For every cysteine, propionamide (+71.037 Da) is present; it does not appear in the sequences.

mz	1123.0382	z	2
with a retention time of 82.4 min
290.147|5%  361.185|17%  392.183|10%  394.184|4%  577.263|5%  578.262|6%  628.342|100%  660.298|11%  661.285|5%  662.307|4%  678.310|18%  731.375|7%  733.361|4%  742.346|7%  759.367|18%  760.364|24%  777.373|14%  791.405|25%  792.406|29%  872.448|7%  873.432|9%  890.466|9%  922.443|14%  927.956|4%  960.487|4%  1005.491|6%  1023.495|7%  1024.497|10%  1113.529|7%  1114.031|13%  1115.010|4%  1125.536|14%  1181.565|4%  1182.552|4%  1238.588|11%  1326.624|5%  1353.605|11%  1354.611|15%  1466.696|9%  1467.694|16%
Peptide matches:
1. DLYANTVLS(+27.99)GGSTM(+15.99)YPGIADR	likely
2. DLYANTVLSGGS(+27.99)TM(+15.99)YPGIADR	long shot
Source protein: Beta-actin-like protein 2 (ACTBL2, Q562R1)
Measured neutral mass: 2244.062 Da
What each peak is for the leading candidate: 290.147 y2, 361.185 y3, 628.342 y6, 791.405 y7, 392.183 b3, 577.263 b5, 678.310 b6, 777.373 b7, 890.466 b8, 1005.491 b9, 660.298 b6-H2O, 661.285 b6-NH3, 759.367 b7-H2O, 872.448 b8-H2O, 873.432 b8-NH3, 1114.031 precursor-H2O++

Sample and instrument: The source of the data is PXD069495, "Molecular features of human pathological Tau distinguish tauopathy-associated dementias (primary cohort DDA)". The material is from Homo sapiens. Sample details: material: cerebral cortex; clinical group: chronic traumatic encephalopathy; extract: sarkosyl-insoluble fraction. enzyme=trypsin. The spectra were recorded on timsTOF Pro.